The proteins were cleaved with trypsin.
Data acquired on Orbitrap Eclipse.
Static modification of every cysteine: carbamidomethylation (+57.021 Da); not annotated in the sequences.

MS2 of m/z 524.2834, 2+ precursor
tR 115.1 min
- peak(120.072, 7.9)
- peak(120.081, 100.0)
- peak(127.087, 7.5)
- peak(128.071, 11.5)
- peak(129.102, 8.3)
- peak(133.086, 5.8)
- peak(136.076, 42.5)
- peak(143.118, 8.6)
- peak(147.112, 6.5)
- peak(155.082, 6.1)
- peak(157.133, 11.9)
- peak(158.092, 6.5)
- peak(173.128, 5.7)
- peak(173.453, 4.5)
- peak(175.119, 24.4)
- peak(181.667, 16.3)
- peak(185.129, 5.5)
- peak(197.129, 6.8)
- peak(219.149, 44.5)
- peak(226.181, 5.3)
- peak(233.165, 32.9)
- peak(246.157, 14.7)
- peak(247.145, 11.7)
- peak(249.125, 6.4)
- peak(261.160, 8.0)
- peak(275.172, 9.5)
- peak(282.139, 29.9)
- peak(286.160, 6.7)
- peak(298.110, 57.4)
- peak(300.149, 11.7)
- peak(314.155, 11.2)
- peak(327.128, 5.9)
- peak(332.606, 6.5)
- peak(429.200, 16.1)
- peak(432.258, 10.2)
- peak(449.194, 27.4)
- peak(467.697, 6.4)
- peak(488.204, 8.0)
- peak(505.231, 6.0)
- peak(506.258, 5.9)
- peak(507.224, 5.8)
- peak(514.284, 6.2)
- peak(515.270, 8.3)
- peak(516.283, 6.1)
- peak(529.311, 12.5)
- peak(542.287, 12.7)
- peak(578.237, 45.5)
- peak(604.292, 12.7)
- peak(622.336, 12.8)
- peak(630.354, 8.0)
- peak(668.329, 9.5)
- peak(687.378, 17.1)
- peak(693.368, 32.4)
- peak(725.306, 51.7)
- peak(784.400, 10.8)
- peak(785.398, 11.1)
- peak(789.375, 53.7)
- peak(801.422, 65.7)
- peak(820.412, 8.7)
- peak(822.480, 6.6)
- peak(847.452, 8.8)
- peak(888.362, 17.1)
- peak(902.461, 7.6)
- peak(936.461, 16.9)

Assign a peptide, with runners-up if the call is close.
FVNGTSGPLR, very strong, 99%

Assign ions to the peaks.
imm(F): 120.081
y1-NH3: 158.092
y1: 175.119
a2: 219.149
b2: 247.145
y5: 529.311
y6: 630.354
y7: 687.378
y8-NH3: 784.400
y8: 801.422
Likely also present: FLGQVDDAGK/2 at m/z 525.27, with y1 147.112, b2 261.160, y3 275.172, y6 604.292, y8 789.375, y9 902.461